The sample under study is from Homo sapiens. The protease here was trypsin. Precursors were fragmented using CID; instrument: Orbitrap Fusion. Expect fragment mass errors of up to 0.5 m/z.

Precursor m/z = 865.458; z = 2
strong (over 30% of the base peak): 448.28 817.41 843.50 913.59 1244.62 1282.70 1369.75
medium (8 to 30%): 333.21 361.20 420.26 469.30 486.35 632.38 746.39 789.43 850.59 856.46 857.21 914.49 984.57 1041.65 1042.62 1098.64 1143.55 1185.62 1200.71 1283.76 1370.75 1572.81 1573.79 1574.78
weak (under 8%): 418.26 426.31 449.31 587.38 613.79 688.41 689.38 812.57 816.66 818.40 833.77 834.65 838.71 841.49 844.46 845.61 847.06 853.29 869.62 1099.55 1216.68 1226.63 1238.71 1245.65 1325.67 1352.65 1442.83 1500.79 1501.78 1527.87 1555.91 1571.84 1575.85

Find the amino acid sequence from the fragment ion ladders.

Precursor m/z = 865.458, charge = 2+, neutral mass = 1728.901 Da.

y series, C-terminal residue first, counted from water plus a proton (19.018):
y 486.35: +467.33 = a gap, not read here
y 587.38: +101.03 = T
y 688.41: +101.03 = T
y 913.59: +225.18 = a gap that could be P + Q
y 984.57: +70.98 = A
y 1041.65: +57.08 = G
y 1098.64: +56.99 = G
y 1185.62: +86.98 = S
y 1282.70: +97.08 = P
y 1369.75: +87.05 = S
The gap from the last y ion to the whole peptide (MH+) is 360.16, which corresponds to M with the terminal +229.16

Reading from the N-terminal end, the b series starts at a proton (1.007):
b1 361.20: +360.19 = M with the terminal +229.16
b2 448.28: +87.08 = S
b4 632.38: +184.10 = a gap that could be A + L/I, or P + S
b5 689.38: +57.00 = G
b6 746.39: +57.01 = G
b7 817.41: +71.02 = A
b8 914.49: +97.08 = P
b10 1143.55: +229.06 = a gap that could be D + N, or Q + T
b11 1244.62: +101.07 = T
b13 1442.83: +198.21 = a gap that could be P + T, or V + V
b14 1555.91: +113.08 = L/I
From the last b ion up to MH+ less water: 155.99 = R

Given the precursor mass, the b ion at 914.49 and the y ion at 688.41 break bonds that are 128.02 apart: Q

Result: (+229.16)-MSPSGGAPQTT<198.21>LR, incomplete where a mass is shown. I and L are not distinguished.

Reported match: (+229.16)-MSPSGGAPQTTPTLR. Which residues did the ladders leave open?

Gap 198.21 -> PT (198.100)
Peptide mass: 1728.903 Da (calculated).

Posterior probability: 99%
Interpreted peaks:
y(13)	1282.70
y(14)	1369.75
b(7)	817.41
y(8)	913.59
b(2)	448.28
b(11)	1244.62
b(1)	361.20
y(4)	486.35
y(13)+i	1283.76
prec-H2O^2	856.46
a(1)	333.21
a(2)	420.26
y(14)+i	1370.75
y(11)	1098.64
b(6)	746.39
a(7)	789.43
y(10)	1041.65
y(12)	1185.62
b(10)	1143.55
b(4)	632.38
y(4)-NH3	469.30
b(8)	914.49
y(9)	984.57
y(6)	688.41
b(14)	1555.91
y(5)	587.38
b(7)+i	818.40
a(11)	1216.68
a(14)	1527.87
b(5)	689.38
b(11)+i	1245.65
b(2)+i	449.31
b(11)-H2O	1226.63
y(11)+i	1099.55
b(13)	1442.83
y(14)-NH3	1352.65